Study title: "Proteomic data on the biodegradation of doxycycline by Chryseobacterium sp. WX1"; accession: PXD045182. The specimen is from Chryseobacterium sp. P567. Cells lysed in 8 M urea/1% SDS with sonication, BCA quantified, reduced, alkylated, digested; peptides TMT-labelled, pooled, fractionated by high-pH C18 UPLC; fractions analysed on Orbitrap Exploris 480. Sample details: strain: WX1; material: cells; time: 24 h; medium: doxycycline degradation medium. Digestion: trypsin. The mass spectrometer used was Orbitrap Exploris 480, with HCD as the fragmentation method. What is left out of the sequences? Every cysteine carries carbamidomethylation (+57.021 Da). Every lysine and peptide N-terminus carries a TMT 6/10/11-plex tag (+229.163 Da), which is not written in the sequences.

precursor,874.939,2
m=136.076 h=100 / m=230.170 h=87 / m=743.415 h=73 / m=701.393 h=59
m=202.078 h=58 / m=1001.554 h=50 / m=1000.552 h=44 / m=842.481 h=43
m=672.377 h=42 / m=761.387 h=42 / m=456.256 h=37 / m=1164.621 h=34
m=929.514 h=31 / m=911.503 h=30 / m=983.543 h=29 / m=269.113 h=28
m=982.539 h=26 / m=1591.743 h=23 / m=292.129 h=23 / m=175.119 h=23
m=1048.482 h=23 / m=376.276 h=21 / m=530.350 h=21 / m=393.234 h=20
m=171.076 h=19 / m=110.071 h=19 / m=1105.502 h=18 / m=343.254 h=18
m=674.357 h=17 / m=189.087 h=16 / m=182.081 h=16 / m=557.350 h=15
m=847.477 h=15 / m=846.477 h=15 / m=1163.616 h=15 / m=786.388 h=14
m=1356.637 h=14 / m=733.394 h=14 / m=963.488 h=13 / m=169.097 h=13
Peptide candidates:
  YTYEFDGIENLR - 90%
Formula: C77[13C]4H118N17[15N]O25
Theoretical neutral mass: 1747.8620 Da
Order not shown by the fragments: T2-E4, F5-D6, I8-L11
Interpreted peaks: 136.076 imm. Y | 230.170 intact tag | 701.393 y6 | 175.119 y1 | 1048.482 b6 | 393.234 b1 | 1105.502 b7 | 786.388 b4 | 1356.637 y11 | 963.488 y8